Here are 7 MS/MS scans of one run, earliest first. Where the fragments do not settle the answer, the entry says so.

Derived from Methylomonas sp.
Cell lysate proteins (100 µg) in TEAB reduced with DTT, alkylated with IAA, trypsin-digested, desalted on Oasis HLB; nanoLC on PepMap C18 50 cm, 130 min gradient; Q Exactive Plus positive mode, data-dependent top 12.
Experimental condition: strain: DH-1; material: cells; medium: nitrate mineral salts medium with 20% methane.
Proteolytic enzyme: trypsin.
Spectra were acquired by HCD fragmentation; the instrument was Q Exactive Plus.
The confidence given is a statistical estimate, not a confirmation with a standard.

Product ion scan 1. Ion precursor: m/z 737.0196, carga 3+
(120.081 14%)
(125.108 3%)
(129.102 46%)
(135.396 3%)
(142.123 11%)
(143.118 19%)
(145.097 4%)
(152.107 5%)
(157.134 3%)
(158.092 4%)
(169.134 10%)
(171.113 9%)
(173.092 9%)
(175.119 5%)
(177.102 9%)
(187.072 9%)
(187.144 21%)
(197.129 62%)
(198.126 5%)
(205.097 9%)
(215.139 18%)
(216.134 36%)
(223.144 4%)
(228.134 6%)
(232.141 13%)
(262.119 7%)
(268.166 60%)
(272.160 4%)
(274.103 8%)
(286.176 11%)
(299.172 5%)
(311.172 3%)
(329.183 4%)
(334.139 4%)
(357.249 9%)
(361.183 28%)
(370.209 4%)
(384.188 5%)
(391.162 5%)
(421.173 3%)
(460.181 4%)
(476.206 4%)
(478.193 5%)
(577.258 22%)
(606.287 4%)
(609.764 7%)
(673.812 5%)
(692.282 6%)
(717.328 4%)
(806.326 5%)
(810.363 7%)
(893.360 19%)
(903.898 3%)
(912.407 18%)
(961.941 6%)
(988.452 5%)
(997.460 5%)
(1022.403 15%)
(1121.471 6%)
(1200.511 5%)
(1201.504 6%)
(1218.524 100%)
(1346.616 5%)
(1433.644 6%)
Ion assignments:
- 120.081: immonium F
- 143.118: internal AV-CO
- 145.097: internal TA-CO
- 158.092: y1-NH3
- 171.113: internal AV
- 173.092: internal TA
- 175.119: y1
- 177.102: internal GF-CO
- 187.072: internal GE
- 187.144: a2
- 197.129: b2-H2O
- 205.097: internal GF
- 215.139: b2
- 216.134: internal SK
- 228.134: internal AVG
- 232.141: y2
- 262.119: internal GFG
- 268.166: b3-H2O
- 272.160: internal TAV
- 274.103: internal GES
- 286.176: b3
- 329.183: internal TAVG
- 334.139: internal FGE
- 361.183: y3
- 391.162: internal GFGE
- 421.173: internal FGES
- 476.206: y4
- 577.258: y5
- 609.764: y11++
- 673.812: y12++
- 692.282: y6
- 717.328: y13++
- 806.326: y7
- 810.363: y15++
- 893.360: y8
- 903.898: y17-NH3++
- 912.407: y17++
- 961.941: y18++
- 988.452: y19-H2O++
- 997.460: y19++
- 1022.403: y9
- 1121.471: y10
- 1200.511: y11-H2O
- 1201.504: y11-NH3
- 1218.524: y11
- 1346.616: y12
- 1433.644: y13
Peptide matches: {"LTAVGFGESKPVESNDTDEGR at M+1": 0.99}
Order not shown by the fragments: L1-T2, G5-F6, G7-E8

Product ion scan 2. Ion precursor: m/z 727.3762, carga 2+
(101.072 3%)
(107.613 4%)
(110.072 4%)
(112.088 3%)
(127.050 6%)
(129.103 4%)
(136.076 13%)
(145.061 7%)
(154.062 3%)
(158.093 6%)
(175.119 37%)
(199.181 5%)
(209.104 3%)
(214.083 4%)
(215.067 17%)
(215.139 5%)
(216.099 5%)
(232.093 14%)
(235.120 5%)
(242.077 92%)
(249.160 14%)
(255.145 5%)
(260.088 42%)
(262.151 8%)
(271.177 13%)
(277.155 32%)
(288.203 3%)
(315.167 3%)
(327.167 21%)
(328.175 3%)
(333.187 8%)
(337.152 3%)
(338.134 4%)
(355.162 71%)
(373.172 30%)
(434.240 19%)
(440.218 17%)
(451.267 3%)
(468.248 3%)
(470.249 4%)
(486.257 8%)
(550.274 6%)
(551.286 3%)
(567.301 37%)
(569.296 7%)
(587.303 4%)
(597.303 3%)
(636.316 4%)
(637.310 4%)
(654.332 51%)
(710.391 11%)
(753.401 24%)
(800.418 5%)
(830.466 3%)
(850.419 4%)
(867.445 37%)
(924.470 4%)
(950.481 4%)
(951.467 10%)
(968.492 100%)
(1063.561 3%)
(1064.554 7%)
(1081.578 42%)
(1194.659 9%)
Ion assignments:
- 110.072: immonium H
- 112.088: immonium R-NH3
- 145.061: a1
- 158.093: y1-NH3
- 175.119: y1
- 209.104: internal HA
- 215.139: internal IT
- 216.099: internal TN
- 232.093: a2
- 235.120: internal PH
- 242.077: b2-H2O
- 260.088: b2
- 262.151: y2
- 315.167: internal TNV
- 333.187: y3
- 355.162: b3-H2O
- 373.172: b3
- 468.248: b4-H2O
- 470.249: y4
- 486.257: b4
- 550.274: y5-NH3
- 567.301: y5
- 569.296: b5-H2O
- 587.303: b5
- 636.316: y6-H2O
- 637.310: y6-NH3
- 654.332: y6
- 753.401: y7
- 800.418: b7
- 850.419: y8-NH3
- 867.445: y8
- 950.481: y9-H2O
- 951.467: y9-NH3
- 968.492: y9
- 1063.561: y10-H2O
- 1064.554: y10-NH3
- 1081.578: y10
- 1194.659: y11
Peptide matches: {"[Carbamidomethyl]-DSLITNVSPHASR": 0.65, "D[Carbamidomethyl]SLITNVSPHASR": 0.05}
Same sequence; the site is what is uncertain.

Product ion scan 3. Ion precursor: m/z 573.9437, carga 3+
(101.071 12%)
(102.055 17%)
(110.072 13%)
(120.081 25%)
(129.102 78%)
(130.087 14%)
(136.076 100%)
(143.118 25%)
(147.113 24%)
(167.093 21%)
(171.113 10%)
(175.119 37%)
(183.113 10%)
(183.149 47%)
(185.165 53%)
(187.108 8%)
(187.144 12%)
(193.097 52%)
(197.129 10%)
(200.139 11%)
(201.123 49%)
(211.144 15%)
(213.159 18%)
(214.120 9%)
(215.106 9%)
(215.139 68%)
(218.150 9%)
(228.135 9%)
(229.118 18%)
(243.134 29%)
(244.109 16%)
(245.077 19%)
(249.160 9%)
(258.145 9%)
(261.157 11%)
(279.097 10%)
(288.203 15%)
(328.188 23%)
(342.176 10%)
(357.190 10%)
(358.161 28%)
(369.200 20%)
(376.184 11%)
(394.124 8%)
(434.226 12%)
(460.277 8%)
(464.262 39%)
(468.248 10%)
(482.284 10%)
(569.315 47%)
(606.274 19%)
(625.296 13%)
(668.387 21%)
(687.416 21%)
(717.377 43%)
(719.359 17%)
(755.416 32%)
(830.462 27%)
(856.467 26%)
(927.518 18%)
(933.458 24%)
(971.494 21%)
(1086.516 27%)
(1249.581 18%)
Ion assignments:
- 102.055: immonium E
- 110.072: immonium H
- 136.076: immonium Y
- 175.119: y1
- 215.139: a2
- 243.134: b2
- 358.161: b3
- 369.200: y2
- 394.124: internal YDD
- 482.284: y3
- 569.315: y4
- 625.296: y10++
- 668.387: y5
- 755.416: y6
- 856.467: y7
- 971.494: y8
- 1086.516: y9
- 1249.581: y10
Peptide matches: {"LEDLYDDTSVSIH[Carbamidomethyl]R": 0.75}

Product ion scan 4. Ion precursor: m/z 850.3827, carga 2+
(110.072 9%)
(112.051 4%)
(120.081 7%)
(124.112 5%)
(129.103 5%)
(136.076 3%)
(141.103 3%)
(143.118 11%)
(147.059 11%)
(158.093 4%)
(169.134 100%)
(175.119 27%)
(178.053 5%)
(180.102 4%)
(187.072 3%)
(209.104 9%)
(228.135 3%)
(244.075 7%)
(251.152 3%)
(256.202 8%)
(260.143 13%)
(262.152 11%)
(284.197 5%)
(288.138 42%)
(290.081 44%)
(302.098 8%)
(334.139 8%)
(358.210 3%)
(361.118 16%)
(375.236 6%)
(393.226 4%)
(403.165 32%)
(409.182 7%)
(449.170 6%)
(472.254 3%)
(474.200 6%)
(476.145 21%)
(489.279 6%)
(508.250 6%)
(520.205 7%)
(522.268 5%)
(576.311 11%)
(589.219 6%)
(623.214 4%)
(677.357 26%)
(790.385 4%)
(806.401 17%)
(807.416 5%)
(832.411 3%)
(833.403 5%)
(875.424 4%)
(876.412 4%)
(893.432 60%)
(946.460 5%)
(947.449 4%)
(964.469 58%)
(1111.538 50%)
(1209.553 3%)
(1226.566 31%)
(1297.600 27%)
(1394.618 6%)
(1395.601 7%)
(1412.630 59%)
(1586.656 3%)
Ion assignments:
- 120.081: immonium F
- 129.103: a1
- 158.093: y1-NH3
- 175.119: y1
- 187.072: internal DA
- 228.135: internal NL
- 260.143: a2
- 262.152: y2
- 288.138: b2
- 302.098: internal DAD
- 334.139: internal ADF
- 358.210: y3-NH3
- 375.236: y3
- 403.165: b3
- 449.170: internal DADF
- 472.254: y4-NH3
- 474.200: b4
- 489.279: y4
- 576.311: y5
- 677.357: y6
- 806.401: y7
- 875.424: y8-H2O
- 876.412: y8-NH3
- 893.432: y8
- 946.460: y9-H2O
- 947.449: y9-NH3
- 964.469: y9
- 1111.538: y10
- 1226.566: y11
- 1297.600: y12
- 1394.618: y13-H2O
- 1395.601: y13-NH3
- 1412.630: y13
Peptide matches: {"[Carbamyl]-IMDADFASETSNLSR": 0.40}

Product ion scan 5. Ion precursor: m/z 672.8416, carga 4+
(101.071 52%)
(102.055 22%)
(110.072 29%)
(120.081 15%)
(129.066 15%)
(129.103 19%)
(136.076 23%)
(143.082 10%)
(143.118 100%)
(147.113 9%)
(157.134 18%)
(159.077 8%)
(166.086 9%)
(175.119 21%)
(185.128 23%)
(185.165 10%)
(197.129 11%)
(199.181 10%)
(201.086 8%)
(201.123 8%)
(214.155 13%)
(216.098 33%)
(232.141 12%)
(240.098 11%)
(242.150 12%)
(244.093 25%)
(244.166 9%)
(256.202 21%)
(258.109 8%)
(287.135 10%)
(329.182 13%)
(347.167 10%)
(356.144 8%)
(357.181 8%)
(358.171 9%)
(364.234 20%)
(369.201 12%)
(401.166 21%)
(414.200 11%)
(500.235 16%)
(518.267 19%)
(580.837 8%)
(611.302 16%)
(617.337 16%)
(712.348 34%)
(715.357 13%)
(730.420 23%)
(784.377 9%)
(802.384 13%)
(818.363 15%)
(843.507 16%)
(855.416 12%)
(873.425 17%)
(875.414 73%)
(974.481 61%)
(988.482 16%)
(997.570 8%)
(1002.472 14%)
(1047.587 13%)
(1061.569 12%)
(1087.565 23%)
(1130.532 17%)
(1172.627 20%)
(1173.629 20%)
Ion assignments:
- 101.071: immonium Q
- 102.055: immonium E
- 110.072: immonium H
- 136.076: immonium Y
- 175.119: y1
- 199.181: a2
- 232.141: y2
- 287.135: internal ASQ
- 329.182: internal SQI
- 358.171: internal AASQ
- 364.234: b3
- 369.201: y3
- 611.302: y5
- 712.348: y6
- 715.357: b6
- 784.377: b7-H2O
- 802.384: b7
- 855.416: b8-H2O
- 873.425: b8
- 875.414: y7
- 974.481: y8
- 1002.472: b9
- 1087.565: y9
- 1130.532: b10
Peptide matches: {"LLHYGMSAEQIAASQIVYTNQHGR at M+1": 0.99}
Order not shown by the fragments: L1-H3, Y4-M6, I11-Q15, N20-Q21

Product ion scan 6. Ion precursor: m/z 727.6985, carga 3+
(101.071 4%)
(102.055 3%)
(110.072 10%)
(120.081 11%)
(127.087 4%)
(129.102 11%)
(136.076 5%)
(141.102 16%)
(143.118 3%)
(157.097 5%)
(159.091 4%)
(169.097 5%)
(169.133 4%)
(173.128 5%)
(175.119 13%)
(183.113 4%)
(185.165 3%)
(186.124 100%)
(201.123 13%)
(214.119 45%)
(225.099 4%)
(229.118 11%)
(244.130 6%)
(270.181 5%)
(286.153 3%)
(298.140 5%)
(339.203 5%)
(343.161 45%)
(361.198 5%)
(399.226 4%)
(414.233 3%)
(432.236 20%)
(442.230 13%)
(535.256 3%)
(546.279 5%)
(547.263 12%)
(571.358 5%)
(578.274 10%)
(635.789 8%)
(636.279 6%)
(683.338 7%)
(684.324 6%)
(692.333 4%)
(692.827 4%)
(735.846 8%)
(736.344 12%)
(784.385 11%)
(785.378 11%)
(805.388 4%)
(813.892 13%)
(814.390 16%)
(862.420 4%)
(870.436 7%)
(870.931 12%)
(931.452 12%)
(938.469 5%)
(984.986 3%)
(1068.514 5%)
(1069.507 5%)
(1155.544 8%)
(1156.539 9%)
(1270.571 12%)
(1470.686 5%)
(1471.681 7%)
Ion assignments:
- 102.055: immonium E
- 110.072: immonium H
- 120.081: immonium F
- 129.102: internal GV-CO
- 157.097: internal GV
- 159.091: immonium W
- 173.128: internal SI-CO
- 175.119: y1
- 183.113: internal SI-H2O
- 186.124: a2
- 201.123: internal SI
- 214.119: b2
- 225.099: internal SH
- 229.118: internal VE
- 244.130: internal GVS
- 270.181: internal VIG
- 343.161: b3
- 361.198: y2
- 399.226: internal EVIG
- 414.233: a4
- 432.236: y3
- 442.230: b4
- 546.279: y4
- 578.274: y9++
- 635.789: y10++
- 683.338: y5
- 692.333: y11++
- 735.846: y12++
- 736.344: y12++ isotope
- 784.385: y6
- 785.378: y13++
- 813.892: y14++
- 814.390: y14++ isotope
- 870.436: y15++
- 870.931: y15++ isotope
- 931.452: y7
- 1068.514: y8
- 1155.544: y9
- 1156.539: y9 isotope
- 1270.571: y10
- 1470.686: y12
- 1471.681: y12 isotope
Peptide matches: {"[Carbamidomethyl]-GVEVIGVSIDSHFTHNAWR": 0.75}

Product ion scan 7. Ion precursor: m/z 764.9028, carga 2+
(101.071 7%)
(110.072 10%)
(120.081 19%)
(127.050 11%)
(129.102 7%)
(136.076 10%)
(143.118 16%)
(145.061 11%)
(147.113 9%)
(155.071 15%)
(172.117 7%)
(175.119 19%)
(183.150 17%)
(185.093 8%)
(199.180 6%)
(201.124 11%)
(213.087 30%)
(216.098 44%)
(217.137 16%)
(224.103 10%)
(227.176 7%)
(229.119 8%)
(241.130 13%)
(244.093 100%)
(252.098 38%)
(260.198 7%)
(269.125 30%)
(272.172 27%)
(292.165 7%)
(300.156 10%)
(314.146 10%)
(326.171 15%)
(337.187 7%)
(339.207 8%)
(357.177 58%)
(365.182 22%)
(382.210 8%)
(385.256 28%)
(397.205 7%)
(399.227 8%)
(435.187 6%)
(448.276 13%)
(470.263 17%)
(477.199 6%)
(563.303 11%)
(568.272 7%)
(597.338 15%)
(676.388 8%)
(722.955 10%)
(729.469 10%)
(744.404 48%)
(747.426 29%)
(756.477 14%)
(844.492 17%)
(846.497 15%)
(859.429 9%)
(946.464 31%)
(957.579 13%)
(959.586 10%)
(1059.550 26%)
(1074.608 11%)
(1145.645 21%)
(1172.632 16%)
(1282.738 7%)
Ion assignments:
- 120.081: immonium F
- 145.061: a1
- 175.119: y1
- 185.093: internal PD-CO
- 199.180: internal LL-CO
- 201.124: internal LS
- 213.087: internal PD
- 216.098: a2
- 227.176: internal LL
- 229.119: internal DI
- 244.093: b2
- 272.172: y2
- 326.171: internal PDI
- 357.177: b3
- 385.256: y3
- 470.263: b4
- 597.338: y5
- 744.404: y6
- 859.429: y7
- 946.464: y8
- 1059.550: y9
- 1172.632: y10
Peptide matches: {"[Carbamidomethyl]-DALLLSDFPDIPR": 0.70}